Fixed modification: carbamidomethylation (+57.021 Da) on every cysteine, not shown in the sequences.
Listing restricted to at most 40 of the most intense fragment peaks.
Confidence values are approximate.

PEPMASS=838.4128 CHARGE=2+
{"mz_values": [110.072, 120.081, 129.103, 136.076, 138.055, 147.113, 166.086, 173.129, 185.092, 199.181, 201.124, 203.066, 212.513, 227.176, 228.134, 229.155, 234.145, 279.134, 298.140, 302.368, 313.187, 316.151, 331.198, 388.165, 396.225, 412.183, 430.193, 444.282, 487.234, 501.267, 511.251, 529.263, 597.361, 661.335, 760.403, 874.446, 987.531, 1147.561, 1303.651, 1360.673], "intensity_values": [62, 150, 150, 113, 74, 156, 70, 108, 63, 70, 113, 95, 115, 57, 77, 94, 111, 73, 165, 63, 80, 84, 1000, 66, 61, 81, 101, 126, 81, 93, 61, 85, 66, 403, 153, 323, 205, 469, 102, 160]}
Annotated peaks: [(147.113, "y1"), (234.145, "y2"), (331.198, "y3"), (444.282, "y4"), (661.335, "y6"), (760.403, "y7"), (874.446, "y8"), (987.531, "y9"), (1147.561, "y10"), (1303.651, "y12"), (1360.673, "y13"), (203.066, "b2"), (316.151, "b3"), (430.193, "b5"), (529.263, "b6"), (129.103, "y1-H2O"), (313.187, "y3-H2O"), (298.140, "b3-H2O"), (412.183, "b5-H2O"), (511.251, "b6-H2O"), (501.267, "a6"), (173.129, "internal SL-CO"), (185.092, "internal PS"), (201.124, "internal SL"), (228.134, "internal LN"), (388.165, "internal CLN"), (487.234, "internal VCLN")]
ID: DSLGGVCLNVGCIPSK
ID confidence: 99%
Mods: only the fixed ones
Chemical formula: C69H118N20O24S2
Calculated monoisotopic mass: 1674.8069 Da
Precursor mass error: +2.5 ppm
Matched intensity: 82%
Cleavages seen: 13 of 15
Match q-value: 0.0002
Protein match: Dihydrolipoyl dehydrogenase (lpdA, A0AAN5R582)
Position in protein: 39-54
Taxon: Legionella pneumophila
Precursor neutral mass: 1674.811 Da
Specificity: one end was not made by the enzyme

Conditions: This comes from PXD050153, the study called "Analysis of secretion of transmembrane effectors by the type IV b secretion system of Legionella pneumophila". The specimen is from Legionella pneumophila. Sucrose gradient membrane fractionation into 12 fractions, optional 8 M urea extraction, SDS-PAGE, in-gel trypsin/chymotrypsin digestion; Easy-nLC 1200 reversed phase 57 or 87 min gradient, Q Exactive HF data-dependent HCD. Digestion protease: trypsin. Fragmentation was carried out by HCD.